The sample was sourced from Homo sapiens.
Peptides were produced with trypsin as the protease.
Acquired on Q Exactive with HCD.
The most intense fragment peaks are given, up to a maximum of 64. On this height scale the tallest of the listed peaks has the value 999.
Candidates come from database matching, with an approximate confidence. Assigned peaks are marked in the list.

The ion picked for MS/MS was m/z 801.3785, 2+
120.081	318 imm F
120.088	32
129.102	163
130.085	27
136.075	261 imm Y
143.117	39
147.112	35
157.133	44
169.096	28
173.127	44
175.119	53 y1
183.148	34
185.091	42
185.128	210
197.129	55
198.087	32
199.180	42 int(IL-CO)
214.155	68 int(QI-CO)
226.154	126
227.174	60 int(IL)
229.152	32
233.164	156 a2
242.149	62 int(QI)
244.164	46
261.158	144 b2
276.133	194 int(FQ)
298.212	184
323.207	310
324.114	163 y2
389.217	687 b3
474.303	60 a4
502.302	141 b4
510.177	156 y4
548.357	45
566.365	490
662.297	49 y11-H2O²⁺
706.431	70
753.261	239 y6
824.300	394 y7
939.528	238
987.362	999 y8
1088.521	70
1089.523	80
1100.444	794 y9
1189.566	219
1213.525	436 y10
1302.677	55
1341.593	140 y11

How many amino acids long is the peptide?
13 residues in total.

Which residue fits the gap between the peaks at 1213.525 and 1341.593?
The residue matching the gap of 128.068 is glutamine (Q), residue mass 128.059.

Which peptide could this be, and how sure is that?
IFQILYANEGEC(mmts)R (99%)

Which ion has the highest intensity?
At m/z 987.362: y8, corresponding to the last 8 residues (YANEGECR), charge 1+.

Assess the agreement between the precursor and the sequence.
The calculated value is m/z 801.3762, and the resulting error is +2.9 ppm.

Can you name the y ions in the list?
y1, y2, y4, y6, y7, y8, y9, y10 and y11.

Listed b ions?
b2, b3 and b4.